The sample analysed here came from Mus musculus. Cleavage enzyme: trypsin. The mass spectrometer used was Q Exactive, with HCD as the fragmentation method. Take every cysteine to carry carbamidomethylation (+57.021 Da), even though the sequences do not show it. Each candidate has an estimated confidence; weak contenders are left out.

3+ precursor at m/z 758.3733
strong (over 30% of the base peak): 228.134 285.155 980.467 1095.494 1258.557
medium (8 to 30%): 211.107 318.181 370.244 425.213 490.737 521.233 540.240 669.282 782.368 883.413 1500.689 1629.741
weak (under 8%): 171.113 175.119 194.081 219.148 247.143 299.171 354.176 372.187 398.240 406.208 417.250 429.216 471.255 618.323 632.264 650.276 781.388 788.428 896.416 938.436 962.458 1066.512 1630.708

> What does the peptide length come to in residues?
Number of residues: 18.

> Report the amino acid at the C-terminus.
R, arginine.

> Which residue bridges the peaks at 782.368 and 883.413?
A gap of 101.045 fits threonine (T), residue mass 101.048.

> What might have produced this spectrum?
{"VQGIFVEK[GG]YDPTIEDSYR": "99%"}

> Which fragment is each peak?
171.113 internal GI, 175.119 y1, 211.107 b2-NH3, 219.148 internal FV-CO, 228.134 b2, 247.143 internal FV, 285.155 b3, 299.171 internal QGI, 318.181 internal GIF, 354.176 internal EK[GG]-H2O, 370.244 a4, 372.187 internal EK[GG], 398.240 b4, 406.208 internal K[GG]Y, 417.250 internal GIFV, 425.213 y3, 471.255 internal VEK[GG], 490.737 y8²⁺, 521.233 internal K[GG]YD, 540.240 y4, 618.323 internal FVEK[GG], 650.276 internal EK[GG]YD, 669.282 y5, 782.368 y6, 883.413 y7, 938.436 y14²⁺, 962.458 y8-H2O, 980.467 y8, 1095.494 y9, 1258.557 y10, 1500.689 y11, 1629.741 y12

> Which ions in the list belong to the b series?
b2, b3 and b4.

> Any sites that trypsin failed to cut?
Zero.